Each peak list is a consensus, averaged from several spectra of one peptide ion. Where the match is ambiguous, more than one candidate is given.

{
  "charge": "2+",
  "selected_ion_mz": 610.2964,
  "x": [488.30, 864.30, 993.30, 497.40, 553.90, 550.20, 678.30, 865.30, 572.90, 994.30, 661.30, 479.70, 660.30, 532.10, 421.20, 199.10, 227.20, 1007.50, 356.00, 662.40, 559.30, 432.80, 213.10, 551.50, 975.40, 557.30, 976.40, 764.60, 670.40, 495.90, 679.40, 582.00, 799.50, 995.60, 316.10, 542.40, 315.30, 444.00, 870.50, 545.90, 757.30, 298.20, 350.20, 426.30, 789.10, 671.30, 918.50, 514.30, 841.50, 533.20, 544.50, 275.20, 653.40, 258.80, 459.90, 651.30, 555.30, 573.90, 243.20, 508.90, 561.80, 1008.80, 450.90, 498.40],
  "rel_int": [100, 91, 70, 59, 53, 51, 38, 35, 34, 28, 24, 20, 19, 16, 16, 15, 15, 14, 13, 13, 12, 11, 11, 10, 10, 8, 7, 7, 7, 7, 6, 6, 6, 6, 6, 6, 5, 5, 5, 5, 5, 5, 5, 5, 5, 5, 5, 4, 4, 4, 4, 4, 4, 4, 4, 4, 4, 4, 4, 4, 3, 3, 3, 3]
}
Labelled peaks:
- 864.30: y7
- 993.30: y8
- 497.40: y8^2+
- 553.90: y9^2+
- 550.20: y5
- 678.30: y6
- 865.30: y7 13C
- 572.90: b9^2+
- 994.30: y8 13C
- 661.30: y6-NH3
- 660.30: y6-H2O
- 421.20: y4
- 199.10: a2
- 227.20: b2
- 1007.50: b8
- 662.40: y6-NH3 13C
- 432.80: y7^2+
- 213.10: y2
- 975.40: y8-H2O
- 670.40: b5
- 679.40: y6 13C
- 799.50: b6
- 542.40: b4
- 870.50: b7
- 350.20: y3
- 514.30: a4
- 653.40: b5-NH3
Proposed peptides:
1) LLEWQEAHHG: 99%
Modified residues: none
Elemental formula: C55H78N16O16
Calculated mass: 1218.5782 Da
Organism: Escherichia coli

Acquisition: The sample was prepared from Escherichia coli. The technique used to fragment the peptides was CID. Fragments were measured at unit resolution, so match them within 0.5 m/z.